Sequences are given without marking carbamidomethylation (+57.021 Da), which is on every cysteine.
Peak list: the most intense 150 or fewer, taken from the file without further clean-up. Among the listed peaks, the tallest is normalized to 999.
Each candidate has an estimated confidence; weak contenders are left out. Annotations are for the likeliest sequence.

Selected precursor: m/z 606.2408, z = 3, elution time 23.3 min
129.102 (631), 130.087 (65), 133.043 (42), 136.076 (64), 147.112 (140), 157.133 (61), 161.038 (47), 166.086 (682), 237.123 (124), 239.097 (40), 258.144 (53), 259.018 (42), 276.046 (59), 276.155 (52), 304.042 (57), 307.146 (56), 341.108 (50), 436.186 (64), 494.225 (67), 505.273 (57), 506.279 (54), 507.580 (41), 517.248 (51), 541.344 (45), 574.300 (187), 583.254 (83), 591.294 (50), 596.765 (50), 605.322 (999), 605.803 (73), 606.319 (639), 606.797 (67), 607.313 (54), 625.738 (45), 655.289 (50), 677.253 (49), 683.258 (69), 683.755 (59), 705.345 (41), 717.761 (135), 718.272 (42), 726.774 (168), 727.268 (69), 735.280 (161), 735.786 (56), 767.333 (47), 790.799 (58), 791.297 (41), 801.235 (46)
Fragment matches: 133.043 imm(C(cam)) | 136.076 imm(Y) | 166.086 y1 | 237.123 y2 | 494.225 b4 | 625.738 b11++ | 683.258 b12++ | 683.755 b12++ isotope | 717.761 b13-H2O++ | 726.774 b13++ | 735.280 y7-H2O | 767.333 b7 | 790.799 b14++ | 791.297 b14++ isotope
Top candidate: KYSDASDCHGEDSQAF
ID confidence: very likely, 90%
Modified residues: only the fixed ones
Chemical formula: C74H105N21O31S
Error: -0.0 ppm
Backbone bonds with an ion: 7 of 15
From protein: Alpha-2-macroglobulin (A2M, P01023)
Species: Homo sapiens
Measured neutral mass: 1815.701 Da
Stretches of unproven order: K1-D4, A5-D7, C8-E11

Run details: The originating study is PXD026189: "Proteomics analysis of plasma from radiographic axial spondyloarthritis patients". The sample comes from Homo sapiens. Recorded for this sample: material: depleted plasma; time: baseline; treatment: none (pre-treatment); clinical group: axial spondyloarthritis, non-responder. Digestion was done with trypsin. Acquisition instrument: Q Exactive HF.